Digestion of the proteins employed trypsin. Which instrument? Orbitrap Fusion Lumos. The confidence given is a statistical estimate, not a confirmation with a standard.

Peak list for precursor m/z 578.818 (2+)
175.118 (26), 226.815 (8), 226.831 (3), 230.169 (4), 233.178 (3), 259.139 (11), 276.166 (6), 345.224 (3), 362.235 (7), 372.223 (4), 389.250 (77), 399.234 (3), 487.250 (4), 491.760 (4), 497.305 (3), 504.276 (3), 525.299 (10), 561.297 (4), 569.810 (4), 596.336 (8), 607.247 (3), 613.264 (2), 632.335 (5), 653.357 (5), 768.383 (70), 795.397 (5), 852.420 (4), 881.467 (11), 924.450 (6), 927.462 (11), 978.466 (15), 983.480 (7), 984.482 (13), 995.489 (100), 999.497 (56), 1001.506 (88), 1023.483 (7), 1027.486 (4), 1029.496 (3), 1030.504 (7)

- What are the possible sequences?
  [TMTpro]-GYAGDITR - almost certain, 99%

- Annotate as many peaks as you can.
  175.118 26 y1
226.815 8 unknown
226.831 3 unknown
230.169 4 unknown
233.178 3 unknown
259.139 11 y2-17
276.166 6 y2
345.224 3 unknown
362.235 7 b1
372.223 4 y3-17
389.250 77 y3
399.234 3 unknown
487.250 4 y4-17
491.760 4 unknown
497.305 3 a2
504.276 3 y4
525.299 10 b2
561.297 4 y5
569.810 4 parent-18(2+)
596.336 8 b3
607.247 3 unknown
613.264 2 unknown
632.335 5 y6
653.357 5 b4
768.383 70 b5
795.397 5 y7
852.420 4 unknown
881.467 11 b6
924.450 6 unknown
927.462 11 unknown
978.466 15 unknown
983.480 7 unknown
984.482 13 unknown
995.489 100 unknown
999.497 56 unknown
1001.506 88 unknown
1023.483 7 unknown
1027.486 4 unknown
1029.496 3 unknown
1030.504 7 unknown

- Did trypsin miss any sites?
  No missed cleavages.